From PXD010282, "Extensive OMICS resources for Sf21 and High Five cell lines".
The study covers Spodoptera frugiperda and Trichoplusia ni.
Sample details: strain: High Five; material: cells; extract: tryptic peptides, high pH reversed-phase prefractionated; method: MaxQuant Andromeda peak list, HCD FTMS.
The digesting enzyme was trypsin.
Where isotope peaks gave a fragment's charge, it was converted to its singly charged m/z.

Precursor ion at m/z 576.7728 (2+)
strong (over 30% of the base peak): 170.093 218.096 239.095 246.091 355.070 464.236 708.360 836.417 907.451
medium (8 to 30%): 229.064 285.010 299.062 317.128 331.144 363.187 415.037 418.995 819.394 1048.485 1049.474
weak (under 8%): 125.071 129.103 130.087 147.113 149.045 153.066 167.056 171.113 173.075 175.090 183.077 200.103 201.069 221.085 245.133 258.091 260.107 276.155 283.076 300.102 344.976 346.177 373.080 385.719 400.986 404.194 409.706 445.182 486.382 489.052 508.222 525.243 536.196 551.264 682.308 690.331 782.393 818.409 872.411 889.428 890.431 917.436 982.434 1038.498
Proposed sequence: NMAQMITSEK
How sure: 99%
Modified residues: none
Calculated monoisotopic mass: 1151.5315 Da
Share of listed intensity explained: 54%
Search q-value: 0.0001
Protein match: LIM domain-containing protein jub (LOC113493261, A0A7E5VF89)
Taxon: Trichoplusia ni
Precursor neutral mass: 1151.531 Da
Order taken from the database: M5-I6
Fragment matches: y1 147.113; y2 276.155; y3 363.187; y4 464.236; y6 708.360; y7 836.417; y8 907.451; y9 1038.498; b2 246.091; b3 317.128; b4 445.182; y1-H2O 129.103; y1-NH3 130.087; y7-H2O 818.409; y7-NH3 819.394; y7-H2O++ 409.706; y8-NH3 890.431; b2-NH3 229.064; b3-NH3 300.102; a2 218.096; internal AQ 200.103; internal MI 245.133; internal QM 260.107; internal MAQ 331.144; internal MIT 346.177